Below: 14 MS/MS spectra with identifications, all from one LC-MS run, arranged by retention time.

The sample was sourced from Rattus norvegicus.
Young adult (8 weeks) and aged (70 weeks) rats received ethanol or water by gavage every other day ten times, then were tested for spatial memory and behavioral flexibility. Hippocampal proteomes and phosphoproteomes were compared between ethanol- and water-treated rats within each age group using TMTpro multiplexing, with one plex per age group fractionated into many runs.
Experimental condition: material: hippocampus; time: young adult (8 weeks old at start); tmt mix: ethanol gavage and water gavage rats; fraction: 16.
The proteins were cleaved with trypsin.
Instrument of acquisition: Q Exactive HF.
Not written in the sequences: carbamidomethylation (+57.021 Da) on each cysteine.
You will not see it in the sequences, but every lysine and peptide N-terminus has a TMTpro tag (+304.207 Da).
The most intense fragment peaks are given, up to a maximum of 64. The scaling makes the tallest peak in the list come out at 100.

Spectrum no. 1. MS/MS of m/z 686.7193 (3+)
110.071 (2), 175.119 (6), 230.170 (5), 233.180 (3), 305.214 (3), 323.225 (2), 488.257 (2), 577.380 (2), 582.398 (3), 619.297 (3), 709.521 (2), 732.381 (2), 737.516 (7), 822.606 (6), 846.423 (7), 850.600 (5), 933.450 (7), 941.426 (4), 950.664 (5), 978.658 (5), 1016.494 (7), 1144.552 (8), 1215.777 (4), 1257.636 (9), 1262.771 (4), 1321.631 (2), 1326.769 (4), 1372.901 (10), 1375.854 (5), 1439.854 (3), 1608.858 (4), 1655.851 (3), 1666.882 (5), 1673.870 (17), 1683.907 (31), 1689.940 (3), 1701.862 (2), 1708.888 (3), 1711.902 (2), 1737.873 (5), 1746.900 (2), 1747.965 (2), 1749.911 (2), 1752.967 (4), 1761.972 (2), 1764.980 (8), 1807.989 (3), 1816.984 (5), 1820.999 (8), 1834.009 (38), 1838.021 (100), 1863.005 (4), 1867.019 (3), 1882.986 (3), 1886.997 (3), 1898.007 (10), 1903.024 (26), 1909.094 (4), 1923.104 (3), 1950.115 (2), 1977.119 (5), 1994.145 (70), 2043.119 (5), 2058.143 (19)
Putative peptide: KIQM(ox)SNLMNQAR, probability 90%
Theoretical neutral mass: 2057.1371 Da
Bonds covered: 9 of 11
Matched peaks:
175.119	y1 +R
488.257	y4 +NQA
619.297	y5 +M
732.381	y6 +L
846.423	y7 +N
933.450	y8 +S
1321.631	y11 +IQM(ox)
737.516	b1 +K
850.600	b2 +I
978.658	b3 +Q
1326.769	b6 +M(ox)SN
1439.854	b7 +L
1016.494	y9-CH4SO
1144.552	y10-CH4SO
1257.636	y11-CH4SO
1262.771	b6-CH4SO
1375.854	b7-CH4SO
1867.019	b11-NH3
709.521	a1
822.606	a2
950.664	a3
2058.143	prec
305.214	intact tag

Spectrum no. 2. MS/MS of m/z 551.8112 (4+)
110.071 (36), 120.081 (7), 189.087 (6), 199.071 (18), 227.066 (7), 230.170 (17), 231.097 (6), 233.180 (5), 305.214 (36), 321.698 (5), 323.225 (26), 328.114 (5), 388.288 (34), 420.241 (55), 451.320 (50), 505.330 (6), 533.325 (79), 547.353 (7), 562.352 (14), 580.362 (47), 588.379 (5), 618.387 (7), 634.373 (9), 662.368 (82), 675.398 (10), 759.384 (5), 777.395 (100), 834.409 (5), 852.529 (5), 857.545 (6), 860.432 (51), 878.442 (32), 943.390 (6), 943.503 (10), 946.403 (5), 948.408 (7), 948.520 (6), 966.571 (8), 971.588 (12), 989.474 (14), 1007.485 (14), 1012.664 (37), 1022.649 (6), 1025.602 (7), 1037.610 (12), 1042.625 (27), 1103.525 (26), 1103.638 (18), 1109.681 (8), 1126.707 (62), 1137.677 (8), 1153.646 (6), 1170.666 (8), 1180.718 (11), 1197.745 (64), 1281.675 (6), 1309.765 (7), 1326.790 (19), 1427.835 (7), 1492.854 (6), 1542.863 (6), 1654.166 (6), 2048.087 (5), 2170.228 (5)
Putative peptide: DLEDTEANKEK, probability 99%
Theoretical neutral mass: 2203.2154 Da
Bonds covered: 10 of 10
Matched peaks:
451.320	y1 +K
580.362	y2 +E
1012.664	y3 +K
1126.707	y4 +N
1197.745	y5 +A
1326.790	y6 +E
1427.835	y7 +T
1542.863	y8 +D
420.241	b1 +D
533.325	b2 +L
662.368	b3 +E
777.395	b4 +D
878.442	b5 +T
1007.485	b6 +E
562.352	y2-H2O
1109.681	y4-NH3
1180.718	y5-NH3
1309.765	y6-NH3
759.384	b4-H2O
860.432	b5-H2O
989.474	b6-H2O
505.330	a2
634.373	a3
231.097	internal-TE
547.353	internal-NK
618.387	internal-ANK
305.214	intact tag

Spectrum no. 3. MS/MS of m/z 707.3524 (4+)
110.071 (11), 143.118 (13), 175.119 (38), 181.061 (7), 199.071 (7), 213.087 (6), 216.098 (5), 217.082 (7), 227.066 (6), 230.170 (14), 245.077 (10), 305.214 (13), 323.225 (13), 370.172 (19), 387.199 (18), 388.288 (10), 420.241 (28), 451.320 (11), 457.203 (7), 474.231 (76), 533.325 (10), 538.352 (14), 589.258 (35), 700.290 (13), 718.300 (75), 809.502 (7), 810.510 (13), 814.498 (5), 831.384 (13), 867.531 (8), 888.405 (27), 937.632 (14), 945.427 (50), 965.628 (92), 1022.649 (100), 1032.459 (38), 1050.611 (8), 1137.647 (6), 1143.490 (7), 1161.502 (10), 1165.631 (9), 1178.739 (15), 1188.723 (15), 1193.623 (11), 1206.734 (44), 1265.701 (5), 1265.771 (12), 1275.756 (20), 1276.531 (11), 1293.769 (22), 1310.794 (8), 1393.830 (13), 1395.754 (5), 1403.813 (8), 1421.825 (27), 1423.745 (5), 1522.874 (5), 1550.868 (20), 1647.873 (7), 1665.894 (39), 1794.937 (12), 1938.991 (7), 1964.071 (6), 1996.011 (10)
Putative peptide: DLKGPSSQEDESGGIEDSPDR, probability 99%
Theoretical neutral mass: 2825.3812 Da
Bonds covered: 18 of 20
Matched peaks:
175.119	y1 +R
387.199	y3 +PD
474.231	y4 +S
589.258	y5 +D
718.300	y6 +E
831.384	y7 +I
888.405	y8 +G
945.427	y9 +G
1032.459	y10 +S
1161.502	y11 +E
1276.531	y12 +D
420.241	b1 +D
533.325	b2 +L
965.628	b3 +K
1022.649	b4 +G
1206.734	b6 +PS
1293.769	b7 +S
1421.825	b8 +Q
1550.868	b9 +E
1665.894	b10 +D
1794.937	b11 +E
1938.991	b13 +SG
1996.011	b14 +G
370.172	y3-NH3
457.203	y4-NH3
700.290	y6-H2O
1143.490	y11-H2O
1188.723	b6-H2O
1275.756	b7-H2O
1403.813	b8-H2O
1647.873	b10-H2O
937.632	a3
1178.739	a6
1265.771	a7
1393.830	a8
1522.874	a9
199.071	internal-ES-H2O
213.087	internal-PD
216.098	internal-SQ
217.082	internal-ES
227.066	internal-ED-H2O
245.077	internal-ED
305.214	intact tag

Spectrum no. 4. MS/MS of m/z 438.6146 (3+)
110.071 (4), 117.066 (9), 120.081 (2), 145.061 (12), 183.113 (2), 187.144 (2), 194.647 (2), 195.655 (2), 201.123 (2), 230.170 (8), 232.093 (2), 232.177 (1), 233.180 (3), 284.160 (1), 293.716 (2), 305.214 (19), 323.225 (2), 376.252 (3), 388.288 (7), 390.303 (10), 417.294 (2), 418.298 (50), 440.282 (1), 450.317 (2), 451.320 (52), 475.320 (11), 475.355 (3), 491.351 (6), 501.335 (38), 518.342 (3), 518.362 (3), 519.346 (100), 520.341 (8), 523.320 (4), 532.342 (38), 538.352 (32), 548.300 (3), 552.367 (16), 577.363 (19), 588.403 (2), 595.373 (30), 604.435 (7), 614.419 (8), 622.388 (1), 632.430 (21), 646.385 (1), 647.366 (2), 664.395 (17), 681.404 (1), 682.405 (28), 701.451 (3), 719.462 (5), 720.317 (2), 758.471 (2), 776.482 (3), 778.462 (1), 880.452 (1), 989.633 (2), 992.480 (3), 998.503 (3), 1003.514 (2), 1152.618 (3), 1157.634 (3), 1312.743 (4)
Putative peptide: LTISGSK, probability 85%; or ITISGSK, probability 15%
Theoretical neutral mass: 1312.8211 Da
Bonds covered: 6 of 6
Matched peaks (first sequence):
451.320	y1 +K
538.352	y2 +S
595.373	y3 +G
682.405	y4 +S
418.298	b1 +L
519.346	b2 +T
632.430	b3 +I
719.462	b4 +S
776.482	b5 +G
520.341	y2-H2O
577.363	y3-H2O
664.395	y4-H2O
778.462	y5-NH3
501.335	b2-H2O
614.419	b3-H2O
701.451	b4-H2O
758.471	b5-H2O
390.303	a1
491.351	a2
604.435	a3
117.066	internal-SG-CO
145.061	internal-SG
183.113	internal-IS-H2O
201.123	internal-IS
232.093	internal-SGS
305.214	intact tag

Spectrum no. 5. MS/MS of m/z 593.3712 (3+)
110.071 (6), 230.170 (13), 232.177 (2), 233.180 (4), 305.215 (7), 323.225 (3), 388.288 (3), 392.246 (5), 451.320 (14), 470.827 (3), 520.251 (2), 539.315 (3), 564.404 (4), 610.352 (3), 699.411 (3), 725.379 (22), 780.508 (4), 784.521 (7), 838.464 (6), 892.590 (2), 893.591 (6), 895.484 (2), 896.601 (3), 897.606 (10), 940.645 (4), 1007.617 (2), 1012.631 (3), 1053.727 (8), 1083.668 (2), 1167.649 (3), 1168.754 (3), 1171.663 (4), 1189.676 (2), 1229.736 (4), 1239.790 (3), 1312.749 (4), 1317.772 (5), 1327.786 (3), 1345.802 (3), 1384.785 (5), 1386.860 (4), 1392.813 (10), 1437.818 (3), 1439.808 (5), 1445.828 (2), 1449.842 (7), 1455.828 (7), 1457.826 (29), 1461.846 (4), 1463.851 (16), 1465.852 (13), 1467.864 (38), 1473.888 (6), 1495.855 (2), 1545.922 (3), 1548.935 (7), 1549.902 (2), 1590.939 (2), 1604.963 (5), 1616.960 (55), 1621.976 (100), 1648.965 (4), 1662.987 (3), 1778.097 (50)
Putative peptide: SFADIGKK, probability 90%
Theoretical neutral mass: 1777.0920 Da
Bonds covered: 7 of 7
Matched peaks:
451.320	y1 +K
940.645	y3 +GK
470.827	y3++
1053.727	y4 +I
1168.754	y5 +D
1239.790	y6 +A
1386.860	y7 +F
392.246	b1 +S
539.315	b2 +F
610.352	b3 +A
725.379	b4 +D
838.464	b5 +I
895.484	b6 +G
1327.786	b7 +K
1778.097	prec
305.215	intact tag

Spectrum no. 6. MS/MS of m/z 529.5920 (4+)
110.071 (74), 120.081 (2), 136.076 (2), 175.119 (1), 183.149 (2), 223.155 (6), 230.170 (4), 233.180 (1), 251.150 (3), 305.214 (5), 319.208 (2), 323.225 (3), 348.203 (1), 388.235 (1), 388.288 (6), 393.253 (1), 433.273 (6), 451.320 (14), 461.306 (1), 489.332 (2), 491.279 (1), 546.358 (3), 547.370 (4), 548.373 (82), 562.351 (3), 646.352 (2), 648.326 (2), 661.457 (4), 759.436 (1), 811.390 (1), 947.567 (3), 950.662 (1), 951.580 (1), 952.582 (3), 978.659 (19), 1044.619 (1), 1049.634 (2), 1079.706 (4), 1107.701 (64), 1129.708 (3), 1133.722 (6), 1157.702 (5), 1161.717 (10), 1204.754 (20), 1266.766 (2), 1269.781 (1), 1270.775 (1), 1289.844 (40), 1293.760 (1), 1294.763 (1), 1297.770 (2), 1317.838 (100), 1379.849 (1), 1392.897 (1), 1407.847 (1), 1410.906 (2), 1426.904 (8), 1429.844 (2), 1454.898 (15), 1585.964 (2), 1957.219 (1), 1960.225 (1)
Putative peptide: GALKEPIHIPK, probability 99%
Theoretical neutral mass: 2114.3397 Da
Bonds covered: 9 of 10
Matched peaks:
451.320	y1 +K
548.373	y2 +P
661.457	y3 +I
393.253	y8++++
433.273	b2 +GA
546.358	b3 +L
978.659	b4 +K
1107.701	b5 +E
1204.754	b6 +P
1317.838	b7 +I
1454.898	b8 +H
950.662	a4
1079.706	a5
1289.844	a7
1426.904	a8
223.155	internal-IH-CO
251.150	internal-IH
348.203	internal-PIH
562.351	internal-KE
110.071	imm(H)
305.214	intact tag

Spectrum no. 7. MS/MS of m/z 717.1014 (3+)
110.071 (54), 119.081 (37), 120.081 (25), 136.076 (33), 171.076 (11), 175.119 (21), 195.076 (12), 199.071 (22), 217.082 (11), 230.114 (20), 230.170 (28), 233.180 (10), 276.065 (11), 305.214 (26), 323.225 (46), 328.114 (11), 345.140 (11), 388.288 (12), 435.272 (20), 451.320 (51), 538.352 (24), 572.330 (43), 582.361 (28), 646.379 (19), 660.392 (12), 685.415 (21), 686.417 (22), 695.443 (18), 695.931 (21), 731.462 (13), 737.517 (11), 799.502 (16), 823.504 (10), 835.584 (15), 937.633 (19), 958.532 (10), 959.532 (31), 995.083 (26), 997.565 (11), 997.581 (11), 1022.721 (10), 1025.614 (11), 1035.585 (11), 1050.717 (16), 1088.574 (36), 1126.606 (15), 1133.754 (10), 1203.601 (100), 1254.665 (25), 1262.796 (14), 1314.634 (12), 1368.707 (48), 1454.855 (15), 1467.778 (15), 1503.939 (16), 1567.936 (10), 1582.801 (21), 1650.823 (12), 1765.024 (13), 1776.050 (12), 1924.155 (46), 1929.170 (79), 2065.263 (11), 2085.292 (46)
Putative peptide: KVTLM(ox)EQLMK, probability 90%
Theoretical neutral mass: 2148.2832 Da
Bonds covered: 7 of 9
Matched peaks:
451.320	y1 +K
582.361	y2 +M
695.443	y3 +L
823.504	y4 +Q
737.517	b1 +K
937.633	b3 +VT
1050.717	b4 +L
1454.855	b7 +M(ox)EQ
1567.936	b8 +L
1035.585	y6-CH4SO
1133.754	b5-CH4SO
1262.796	b6-CH4SO
1503.939	b8-CH4SO
1022.721	a4
305.214	intact tag

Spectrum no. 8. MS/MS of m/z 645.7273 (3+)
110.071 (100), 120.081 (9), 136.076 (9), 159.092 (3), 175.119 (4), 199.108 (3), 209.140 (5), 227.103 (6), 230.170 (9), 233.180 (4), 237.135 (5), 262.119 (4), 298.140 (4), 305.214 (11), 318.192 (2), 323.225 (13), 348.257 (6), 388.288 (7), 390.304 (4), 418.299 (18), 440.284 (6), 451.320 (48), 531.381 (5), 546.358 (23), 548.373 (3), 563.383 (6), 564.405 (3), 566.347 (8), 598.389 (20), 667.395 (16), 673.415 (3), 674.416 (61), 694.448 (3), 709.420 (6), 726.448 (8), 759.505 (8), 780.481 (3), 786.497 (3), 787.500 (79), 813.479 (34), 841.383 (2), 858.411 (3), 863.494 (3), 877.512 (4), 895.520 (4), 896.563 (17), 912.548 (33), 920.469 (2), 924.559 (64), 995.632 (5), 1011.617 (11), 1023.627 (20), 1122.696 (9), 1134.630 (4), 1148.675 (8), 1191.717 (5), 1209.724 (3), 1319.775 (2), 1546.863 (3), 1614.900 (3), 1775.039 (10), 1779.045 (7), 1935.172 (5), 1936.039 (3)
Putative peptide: IQQIHVVSQFK, probability 99%
Theoretical neutral mass: 1934.1599 Da
Bonds covered: 10 of 10
Matched peaks:
451.320	y1 +K
598.389	y2 +F
726.448	y3 +Q
813.479	y4 +S
912.548	y5 +V
1011.617	y6 +V
1148.675	y7 +H
418.299	b1 +I
546.358	b2 +Q
674.416	b3 +Q
787.500	b4 +I
924.559	b5 +H
1023.627	b6 +V
1122.696	b7 +V
1209.724	b8 +S
709.420	y3-NH3
895.520	y5-NH3
1191.717	b8-H2O
1319.775	b9-H2O
390.304	a1
759.505	a4
896.563	a5
995.632	a6
1935.172	prec
209.140	internal-HV-CO
237.135	internal-HV
110.071	imm(H)
120.081	imm(F)
305.214	intact tag

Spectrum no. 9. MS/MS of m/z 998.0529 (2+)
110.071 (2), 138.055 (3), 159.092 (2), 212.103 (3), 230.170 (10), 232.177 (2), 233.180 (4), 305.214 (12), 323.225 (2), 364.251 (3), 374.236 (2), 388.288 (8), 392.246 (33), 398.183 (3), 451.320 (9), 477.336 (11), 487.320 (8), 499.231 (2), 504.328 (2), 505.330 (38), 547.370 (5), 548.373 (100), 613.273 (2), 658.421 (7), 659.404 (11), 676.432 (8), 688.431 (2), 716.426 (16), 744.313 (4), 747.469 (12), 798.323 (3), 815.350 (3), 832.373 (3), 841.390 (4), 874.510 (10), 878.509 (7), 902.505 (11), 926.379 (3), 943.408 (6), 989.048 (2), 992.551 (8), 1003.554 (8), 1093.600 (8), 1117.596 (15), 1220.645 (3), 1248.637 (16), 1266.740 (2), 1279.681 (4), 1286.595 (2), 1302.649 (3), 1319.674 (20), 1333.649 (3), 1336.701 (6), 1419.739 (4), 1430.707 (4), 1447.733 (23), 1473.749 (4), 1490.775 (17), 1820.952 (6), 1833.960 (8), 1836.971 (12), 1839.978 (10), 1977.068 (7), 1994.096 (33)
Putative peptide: SLPNWTNMAQPK, probability 99%
Theoretical neutral mass: 1994.0905 Da
Bonds covered: 10 of 11
Matched peaks:
451.320	y1 +K
548.373	y2 +P
676.432	y3 +Q
747.469	y4 +A
878.509	y5 +M
992.551	y6 +N
1093.600	y7 +T
1279.681	y8 +W
1490.775	y10 +PN
392.246	b1 +S
505.330	b2 +L
716.426	b4 +PN
902.505	b5 +W
1003.554	b6 +T
1117.596	b7 +N
1248.637	b8 +M
1319.674	b9 +A
1447.733	b10 +Q
658.421	y3-H2O
659.404	y3-NH3
1473.749	y10-NH3
487.320	b2-H2O
1302.649	b9-NH3
1430.707	b10-NH3
364.251	a1
477.336	a2
688.431	a4
874.510	a5
1220.645	a8
1419.739	a10
989.048	prec-H2O++
212.103	internal-PN
398.183	internal-PNW
499.231	internal-PNWT
613.273	internal-PNWTN
744.313	internal-PNWTNM
159.092	imm(W)
305.214	intact tag

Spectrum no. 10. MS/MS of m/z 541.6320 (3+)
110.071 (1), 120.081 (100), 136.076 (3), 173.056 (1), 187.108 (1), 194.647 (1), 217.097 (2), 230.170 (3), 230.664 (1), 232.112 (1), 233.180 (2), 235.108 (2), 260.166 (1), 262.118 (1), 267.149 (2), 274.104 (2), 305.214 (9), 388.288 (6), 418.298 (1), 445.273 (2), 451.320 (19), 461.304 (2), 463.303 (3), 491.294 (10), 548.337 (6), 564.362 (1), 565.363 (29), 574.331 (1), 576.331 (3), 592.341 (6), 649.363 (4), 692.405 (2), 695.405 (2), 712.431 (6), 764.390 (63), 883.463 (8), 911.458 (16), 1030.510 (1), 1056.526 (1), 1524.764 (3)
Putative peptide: WTGDFFNK, probability 99%
Theoretical neutral mass: 1621.8750 Da
Bonds covered: 7 of 7
Matched peaks:
451.320	y1 +K
565.363	y2 +N
712.431	y3 +F
491.294	b1 +W
592.341	b2 +T
649.363	b3 +G
764.390	b4 +D
911.458	b5 +F
548.337	y2-NH3
695.405	y3-NH3
574.331	b2-H2O
463.303	a1
883.463	a5
173.056	internal-GD
262.118	internal-FN
274.104	internal-TGD
120.081	imm(F)
305.214	intact tag

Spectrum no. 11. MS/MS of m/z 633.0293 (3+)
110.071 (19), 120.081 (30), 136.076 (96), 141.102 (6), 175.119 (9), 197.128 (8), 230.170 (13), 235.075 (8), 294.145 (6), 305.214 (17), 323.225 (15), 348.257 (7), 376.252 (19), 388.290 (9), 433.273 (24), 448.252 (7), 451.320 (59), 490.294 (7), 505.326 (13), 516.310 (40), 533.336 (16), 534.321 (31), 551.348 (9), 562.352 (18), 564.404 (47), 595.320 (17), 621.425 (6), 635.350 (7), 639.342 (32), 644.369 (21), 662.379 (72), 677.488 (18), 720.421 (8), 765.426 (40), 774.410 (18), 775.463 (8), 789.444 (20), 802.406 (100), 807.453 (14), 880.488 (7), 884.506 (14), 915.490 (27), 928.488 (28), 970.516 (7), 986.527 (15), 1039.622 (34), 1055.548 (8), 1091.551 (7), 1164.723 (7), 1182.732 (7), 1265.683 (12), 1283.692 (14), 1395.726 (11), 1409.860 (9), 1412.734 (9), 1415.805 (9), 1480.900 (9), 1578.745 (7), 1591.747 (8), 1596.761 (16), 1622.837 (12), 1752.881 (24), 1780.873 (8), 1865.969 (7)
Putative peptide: GYGGYIASM(ox)ILK, probability 99%
Theoretical neutral mass: 1896.0676 Da
Bonds covered: 7 of 11
Matched peaks:
451.320	y1 +K
564.404	y2 +L
677.488	y3 +I
639.342	b4
802.406	b5 +Y
915.490	b6 +I
986.527	b7 +A
1055.548	b8-H2O
774.410	a5
136.076	imm(Y)
305.214	intact tag

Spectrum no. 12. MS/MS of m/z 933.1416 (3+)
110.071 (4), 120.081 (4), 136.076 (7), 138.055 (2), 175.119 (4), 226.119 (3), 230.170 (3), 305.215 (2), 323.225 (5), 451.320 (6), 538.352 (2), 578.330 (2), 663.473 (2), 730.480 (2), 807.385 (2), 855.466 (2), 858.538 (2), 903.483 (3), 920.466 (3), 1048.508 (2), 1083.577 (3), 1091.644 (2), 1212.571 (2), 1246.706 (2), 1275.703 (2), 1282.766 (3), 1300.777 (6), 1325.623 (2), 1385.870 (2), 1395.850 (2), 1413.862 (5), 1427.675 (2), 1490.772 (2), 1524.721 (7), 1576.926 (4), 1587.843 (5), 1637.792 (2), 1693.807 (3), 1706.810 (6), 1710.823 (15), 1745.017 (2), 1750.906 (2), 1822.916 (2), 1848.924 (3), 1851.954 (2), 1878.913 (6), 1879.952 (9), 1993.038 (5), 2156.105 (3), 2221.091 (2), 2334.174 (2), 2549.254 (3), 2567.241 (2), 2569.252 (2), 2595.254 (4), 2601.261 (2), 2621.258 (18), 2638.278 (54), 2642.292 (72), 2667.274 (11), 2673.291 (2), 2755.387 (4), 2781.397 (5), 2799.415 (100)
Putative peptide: CIWRPGSLPTNYELYYGFTR, probability 90%
Theoretical neutral mass: 2796.4018 Da
Bonds covered: 4 of 19
Matched peaks:
175.119	y1 +R
1048.508	y8
1325.623	y10 +NY
578.330	b2 +CI
1706.810	y14-NH3
903.483	b4-NH3
120.081	imm(F)
136.076	imm(Y)
305.215	intact tag

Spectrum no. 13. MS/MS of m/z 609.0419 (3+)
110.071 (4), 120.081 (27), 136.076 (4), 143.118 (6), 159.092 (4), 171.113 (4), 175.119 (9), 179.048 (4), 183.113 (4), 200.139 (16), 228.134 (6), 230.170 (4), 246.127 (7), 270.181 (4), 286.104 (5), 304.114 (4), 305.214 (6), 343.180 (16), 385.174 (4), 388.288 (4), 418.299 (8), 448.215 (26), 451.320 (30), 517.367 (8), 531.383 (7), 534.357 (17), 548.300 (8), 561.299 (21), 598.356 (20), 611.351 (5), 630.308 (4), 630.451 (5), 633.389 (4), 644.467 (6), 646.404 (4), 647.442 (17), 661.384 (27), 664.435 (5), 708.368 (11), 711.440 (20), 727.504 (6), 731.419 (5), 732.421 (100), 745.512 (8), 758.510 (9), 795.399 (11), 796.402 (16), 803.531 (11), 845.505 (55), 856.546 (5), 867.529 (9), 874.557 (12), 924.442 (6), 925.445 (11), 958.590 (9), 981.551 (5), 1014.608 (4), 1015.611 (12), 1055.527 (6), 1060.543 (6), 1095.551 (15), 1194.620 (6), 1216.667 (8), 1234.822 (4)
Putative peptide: ADGLAIIGVLM(ox)K, probability 99%
Theoretical neutral mass: 1824.1040 Da
Bonds covered: 9 of 11
Matched peaks:
451.320	y1 +K
598.356	y2 +M(ox)
711.440	y3 +L
867.529	y5 +GV
548.300	b3 +ADG
661.384	b4 +L
732.421	b5 +A
845.505	b6 +I
958.590	b7 +I
1015.611	b8 +G
534.357	y2-CH4SO
647.442	y3-CH4SO
803.531	y5-CH4SO
633.389	a4
270.181	internal-IGV
305.214	intact tag

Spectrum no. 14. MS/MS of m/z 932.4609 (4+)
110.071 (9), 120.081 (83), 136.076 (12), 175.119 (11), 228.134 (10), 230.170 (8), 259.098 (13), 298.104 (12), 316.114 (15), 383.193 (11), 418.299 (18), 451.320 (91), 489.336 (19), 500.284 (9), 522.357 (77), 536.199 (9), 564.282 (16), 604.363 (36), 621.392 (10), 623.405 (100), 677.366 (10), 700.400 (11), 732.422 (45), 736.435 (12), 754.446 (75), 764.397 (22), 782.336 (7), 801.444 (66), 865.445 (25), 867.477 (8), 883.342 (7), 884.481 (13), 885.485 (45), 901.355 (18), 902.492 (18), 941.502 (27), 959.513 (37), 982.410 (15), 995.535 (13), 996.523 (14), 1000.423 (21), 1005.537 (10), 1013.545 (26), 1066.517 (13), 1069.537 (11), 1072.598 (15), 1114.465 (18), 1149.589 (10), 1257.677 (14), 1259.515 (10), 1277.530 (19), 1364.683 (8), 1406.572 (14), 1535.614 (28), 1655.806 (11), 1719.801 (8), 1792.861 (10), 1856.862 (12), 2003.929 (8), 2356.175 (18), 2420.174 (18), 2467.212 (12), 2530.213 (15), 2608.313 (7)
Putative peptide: LSDQCTGLQGFLVFHSFGGGTGSGFTSLLM(ox)ER, probability 90%
Theoretical neutral mass: 3725.8143 Da
Bonds covered: 14 of 31
Matched peaks:
175.119	y1 +R
564.282	y4 +LM(ox)E
677.366	y5 +L
764.397	y6 +S
865.445	y7 +T
1069.537	y9 +GF
1719.801	y17
1856.862	y18 +H
2003.929	y19 +F
2420.174	y23
418.299	b1 +L
1066.517	b7
1364.683	b10 +LQG
2356.175	b19
500.284	y4-CH4SO
700.400	y6-CH4SO
801.444	y7-CH4SO
1005.537	y9-CH4SO
1149.589	y11-CH4SO
1655.806	y17-CH4SO
1792.861	y18-CH4SO
2530.213	y24-H2O
110.071	imm(H)
120.081	imm(F)